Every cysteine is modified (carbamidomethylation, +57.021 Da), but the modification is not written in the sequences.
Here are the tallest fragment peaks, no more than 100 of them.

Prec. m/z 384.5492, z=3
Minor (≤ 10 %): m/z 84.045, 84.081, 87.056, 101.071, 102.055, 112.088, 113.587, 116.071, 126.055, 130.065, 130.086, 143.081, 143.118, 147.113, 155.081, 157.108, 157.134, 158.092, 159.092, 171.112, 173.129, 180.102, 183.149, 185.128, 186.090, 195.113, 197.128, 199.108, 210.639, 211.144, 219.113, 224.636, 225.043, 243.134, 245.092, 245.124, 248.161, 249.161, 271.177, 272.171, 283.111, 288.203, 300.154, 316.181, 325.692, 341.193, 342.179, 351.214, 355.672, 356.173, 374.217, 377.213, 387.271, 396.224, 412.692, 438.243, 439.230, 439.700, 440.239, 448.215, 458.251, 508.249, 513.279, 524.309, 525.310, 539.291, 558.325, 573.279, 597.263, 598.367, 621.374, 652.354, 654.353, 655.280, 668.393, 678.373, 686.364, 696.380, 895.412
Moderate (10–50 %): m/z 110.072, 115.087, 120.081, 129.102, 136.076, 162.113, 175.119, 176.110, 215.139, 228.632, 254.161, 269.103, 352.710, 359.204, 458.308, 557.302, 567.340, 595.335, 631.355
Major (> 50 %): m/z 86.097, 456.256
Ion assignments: 456.256 [y4], 175.119 [y1], 359.204 [y3], 176.110 [b3 2+], 254.161 [b2], 595.335 [b5], 228.632 [y4 2+], 120.081 [F immonium], 567.340 [a5], 557.302 [y5], 224.636 [b4 2+], 112.088 [R-NH3 immonium], 351.214 [b3], 158.092 [y1-NH3], 342.179 [y3-NH3], 439.230 [y4-NH3], 157.108 [y1-H2O], 696.380 [b6], 438.243 [y4-H2O], 341.193 [y3-H2O], 678.373 [b6-H2O], 686.364 [y6-H2O], 245.124 [y2-NH3], 539.291 [y5-H2O]
Putative peptide: RPPPFTPPSR (99%)
Modifications: none
Chemical formula: C53H82N16O13
Calculated mass: 1150.6247 Da
Mass error: +0.9 ppm
Matched intensity: 40%
Bond coverage: 7 of 9
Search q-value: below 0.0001
From protein: Type II/IV secretion system ATPase, TadA family (MXAN_0759, Q1DE98)
Residues: 582-591
Protein's organism: Myxococcus xanthus
Residues whose order the peaks leave open: R1-P2, P8-S9

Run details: The analysed material came from Myxococcus xanthus DK 1622. Experimental condition: strain: DK1622 derivative. enzyme=trypsin. Acquisition was done on Q Exactive.